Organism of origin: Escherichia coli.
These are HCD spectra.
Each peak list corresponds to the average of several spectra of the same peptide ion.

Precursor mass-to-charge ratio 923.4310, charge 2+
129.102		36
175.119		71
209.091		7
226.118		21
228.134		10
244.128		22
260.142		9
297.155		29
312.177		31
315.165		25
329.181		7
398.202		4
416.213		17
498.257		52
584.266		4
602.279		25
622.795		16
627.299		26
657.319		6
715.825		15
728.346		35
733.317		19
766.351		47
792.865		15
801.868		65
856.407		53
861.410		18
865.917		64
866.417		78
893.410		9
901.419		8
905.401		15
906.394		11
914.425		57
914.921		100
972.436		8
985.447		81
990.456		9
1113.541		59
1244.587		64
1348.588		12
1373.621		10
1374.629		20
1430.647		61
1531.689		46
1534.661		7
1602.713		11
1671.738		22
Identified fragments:
175.12,y1 +R
312.18,y2 +H
498.26,y3 +W
627.30,y4 +E
728.35,y5 +T
856.41,y6 +Q
985.45,y7 +E
1113.54,y8 +K
1244.59,y9 +M
622.80,y9++
1373.62,y10 +E
1430.65,y11 +G
715.83,y11++
1531.69,y12 +T
766.35,y12++
801.87,y13++ +A
865.92,y14++ +K
244.13,b2 +DK
315.17,b3 +A
416.21,b4 +T
602.28,b6 +GE
733.32,b7 +M
861.41,b8 +K
990.46,b9 +E
1671.74,b14
792.87,y13-H2O++
226.12,b2-H2O
297.16,b3-H2O
398.20,b4-H2O
584.27,b6-H2O
972.44,b9-H2O
914.43,precursor-H2O++
914.92,precursor-NH3++
260.14,internal MK
866.42,y14++ isotope
Possible identities: {"DKATGEMKEQTEWHR": 0.99}
Calculated mass: 1844.8475 Da | Matched intensity: 89% | From protein: Single-stranded DNA-binding protein (ssb, P0AGE0) | Order not fixed by the main ion series: none